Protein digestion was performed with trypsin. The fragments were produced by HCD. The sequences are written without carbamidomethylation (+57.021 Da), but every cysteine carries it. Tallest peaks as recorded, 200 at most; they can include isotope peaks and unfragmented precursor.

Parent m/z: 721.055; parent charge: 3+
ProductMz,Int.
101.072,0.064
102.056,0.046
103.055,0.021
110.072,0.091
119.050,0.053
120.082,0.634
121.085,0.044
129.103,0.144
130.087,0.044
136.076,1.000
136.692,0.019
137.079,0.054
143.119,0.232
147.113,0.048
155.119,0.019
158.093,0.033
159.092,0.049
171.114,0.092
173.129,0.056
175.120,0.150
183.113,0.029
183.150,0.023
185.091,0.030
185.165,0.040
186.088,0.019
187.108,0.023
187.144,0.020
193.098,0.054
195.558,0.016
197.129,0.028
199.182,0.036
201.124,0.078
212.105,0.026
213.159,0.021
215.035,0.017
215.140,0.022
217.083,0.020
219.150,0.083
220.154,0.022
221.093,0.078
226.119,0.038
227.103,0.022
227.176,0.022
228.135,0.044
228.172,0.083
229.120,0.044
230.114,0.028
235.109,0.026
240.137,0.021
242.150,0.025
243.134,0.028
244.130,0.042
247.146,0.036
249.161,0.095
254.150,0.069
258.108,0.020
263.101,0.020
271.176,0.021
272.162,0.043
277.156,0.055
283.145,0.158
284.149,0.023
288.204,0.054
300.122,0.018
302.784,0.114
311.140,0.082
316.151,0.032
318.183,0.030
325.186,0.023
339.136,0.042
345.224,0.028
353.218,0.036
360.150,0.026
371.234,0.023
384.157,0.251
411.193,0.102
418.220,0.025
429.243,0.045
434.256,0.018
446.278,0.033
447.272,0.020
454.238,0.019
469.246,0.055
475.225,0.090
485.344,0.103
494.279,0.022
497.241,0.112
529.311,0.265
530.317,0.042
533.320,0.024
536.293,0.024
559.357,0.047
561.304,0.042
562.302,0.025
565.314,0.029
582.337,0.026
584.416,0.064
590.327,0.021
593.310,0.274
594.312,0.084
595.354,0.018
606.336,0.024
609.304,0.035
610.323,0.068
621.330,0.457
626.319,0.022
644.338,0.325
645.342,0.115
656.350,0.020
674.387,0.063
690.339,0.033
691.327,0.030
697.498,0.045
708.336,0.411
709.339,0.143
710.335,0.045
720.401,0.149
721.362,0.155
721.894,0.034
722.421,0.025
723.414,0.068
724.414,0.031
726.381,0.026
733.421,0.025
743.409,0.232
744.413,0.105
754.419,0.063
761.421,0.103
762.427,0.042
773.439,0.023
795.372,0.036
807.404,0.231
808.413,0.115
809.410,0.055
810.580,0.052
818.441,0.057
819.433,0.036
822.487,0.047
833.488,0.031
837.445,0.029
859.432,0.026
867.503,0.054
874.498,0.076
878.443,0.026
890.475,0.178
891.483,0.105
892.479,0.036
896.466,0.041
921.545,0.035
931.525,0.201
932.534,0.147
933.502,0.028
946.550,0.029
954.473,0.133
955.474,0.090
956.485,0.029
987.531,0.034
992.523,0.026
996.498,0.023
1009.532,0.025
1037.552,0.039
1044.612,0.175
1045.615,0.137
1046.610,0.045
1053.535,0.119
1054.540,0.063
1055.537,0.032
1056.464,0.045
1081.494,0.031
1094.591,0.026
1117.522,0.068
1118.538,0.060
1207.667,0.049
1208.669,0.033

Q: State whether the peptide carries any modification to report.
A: Yes, the peptide is modified: oxidation on M17.

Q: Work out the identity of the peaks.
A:
* 175.120 = y1+ +R
* 288.204 = y2+ +I
* 536.293 = y4+ +TM(+15.99)
* 593.310 = y5+ +G
* 708.336 = y6+ +D
* 807.404 = y7+ +V
* 954.473 = y8+ +F
* 171.114 = b2+ +GI
* 272.162 = b3+ +T
* 371.234 = b4+ +V
* 761.421 = b7+ +DKF
* 818.441 = b8+ +G
* 931.525 = b9+ +L
* 1044.612 = b10+ +I
* 1207.667 = b11+ +Y
* 158.093 = y1-NH3+
* 271.176 = y2-NH3+
* 529.311 = y5-CH4SO+
* 644.338 = y6-CH4SO+
* 890.475 = y8-CH4SO+
* 1053.535 = y9-CH4SO+
* 254.150 = b3-H2O+
* 353.218 = b4-H2O+
* 743.409 = b7-H2O+
* 143.119 = a2+
* 733.421 = a7+
* 173.129 = internal TV-CO
* 183.113 = internal TV-H2O
* 187.144 = internal IT-CO
* 197.129 = internal IT-H2O
* 199.182 = internal LI-CO
* 201.124 = internal TV
* 215.140 = internal IT
* 219.150 = internal FV-CO
* 227.176 = internal LI
* 244.130 = internal DK
* 247.146 = internal FV
* 249.161 = internal IY-CO
* 277.156 = internal IY
* 283.145 = internal YF-CO
* 311.140 = internal YF
* 316.151 = internal TVD
* 318.183 = internal FGL
* 446.278 = internal KFGL
* 120.082 = imm F
* 136.076 = imm Y
* 121.085 = imm F iso1
* 137.079 = imm Y iso1
* 220.154 = internal FV-CO iso1
* 284.149 = internal YF-CO iso1
* 530.317 = y5-CH4SO+ iso1
* 594.312 = y5+ iso1
* 645.342 = y6-CH4SO+ iso1
* 709.339 = y6+ iso1
* 744.413 = b7-H2O+ iso1
* 762.427 = b7+ iso1
* 808.413 = y7+ iso1
* 809.410 = y7+ iso2
* 891.483 = y8-CH4SO+ iso1
* 892.479 = y8-CH4SO+ iso2
* 932.534 = b9+ iso1
* 955.474 = y8+ iso1
* 956.485 = y8+ iso2
* 1045.615 = b10+ iso1
* 1046.610 = b10+ iso2
* 1054.540 = y9-CH4SO+ iso1
* 1055.537 = y9-CH4SO+ iso2
* 1208.669 = b11+ iso1

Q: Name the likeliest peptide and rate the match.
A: GITVDKFGLIYFVDGTM(+15.99)IR
Confidence: firm, 99%

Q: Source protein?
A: Teneurin-4 (Tenm4, Q3UHK6, Mus musculus), residues 1354 to 1372; the same sequence is also encoded elsewhere (other genes: 2).